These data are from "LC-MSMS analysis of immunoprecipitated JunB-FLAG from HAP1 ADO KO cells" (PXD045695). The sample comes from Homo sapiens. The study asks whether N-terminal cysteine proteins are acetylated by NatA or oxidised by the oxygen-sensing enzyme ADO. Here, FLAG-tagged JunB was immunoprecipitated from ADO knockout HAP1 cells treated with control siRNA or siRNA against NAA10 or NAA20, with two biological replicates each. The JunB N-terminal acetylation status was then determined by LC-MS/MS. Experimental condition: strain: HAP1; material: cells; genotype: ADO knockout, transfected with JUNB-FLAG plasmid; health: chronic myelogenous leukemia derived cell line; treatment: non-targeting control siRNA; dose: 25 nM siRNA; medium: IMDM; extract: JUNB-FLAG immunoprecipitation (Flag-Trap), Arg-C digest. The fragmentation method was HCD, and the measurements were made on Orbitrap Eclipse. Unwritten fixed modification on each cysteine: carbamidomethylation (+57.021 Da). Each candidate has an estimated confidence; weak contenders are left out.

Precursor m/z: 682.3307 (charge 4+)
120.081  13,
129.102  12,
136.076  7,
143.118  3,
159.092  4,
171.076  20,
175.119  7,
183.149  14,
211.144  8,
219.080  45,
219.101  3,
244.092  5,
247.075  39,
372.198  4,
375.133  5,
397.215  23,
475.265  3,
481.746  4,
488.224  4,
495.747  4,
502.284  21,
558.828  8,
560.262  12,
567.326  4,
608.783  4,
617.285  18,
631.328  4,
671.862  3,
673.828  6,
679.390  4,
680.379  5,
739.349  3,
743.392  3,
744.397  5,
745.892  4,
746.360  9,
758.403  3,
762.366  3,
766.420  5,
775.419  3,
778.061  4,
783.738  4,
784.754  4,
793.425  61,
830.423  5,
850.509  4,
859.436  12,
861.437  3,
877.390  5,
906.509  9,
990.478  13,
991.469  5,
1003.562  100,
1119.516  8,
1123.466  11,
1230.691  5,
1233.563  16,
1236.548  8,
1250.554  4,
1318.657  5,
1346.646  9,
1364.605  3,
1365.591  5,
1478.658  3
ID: DMMPTRFEDLMENLPLPEYTKR (almost certain, 99%)
Mods: none
Precursor error: +0.8 ppm
Share of listed intensity explained: 62%
From protein: Lysine-specific demethylase 3B (KDM3B, Q7LBC6)
Position in protein: 1496-1517
Organism: Homo sapiens
Measured neutral mass: 2725.294 Da
Residues the ladder does not order: D1-M2, P4-D9, P17-E18, Y19-K21
Peak labels: 175.119: y1 +R, 567.326: y4 +YTK, 793.425: y6 +PE, 397.215: y6++, 906.509: y7 +L, 1003.562: y8 +P, 502.284: y8++, 558.828: y9++ +L, 1230.691: y10 +N, 680.379: y11++ +E, 745.892: y12++ +M, 783.738: y19+++, 247.075: b2 +DM, 1123.466: b9, 1236.548: b10 +L, 775.419: y6-H2O, 671.862: y11-NH3++, 219.080: a2, 183.149: internal LP-CO, 211.144: internal LP, 244.092: internal EN, 375.133: internal MEN, 120.081: imm F, 136.076: imm Y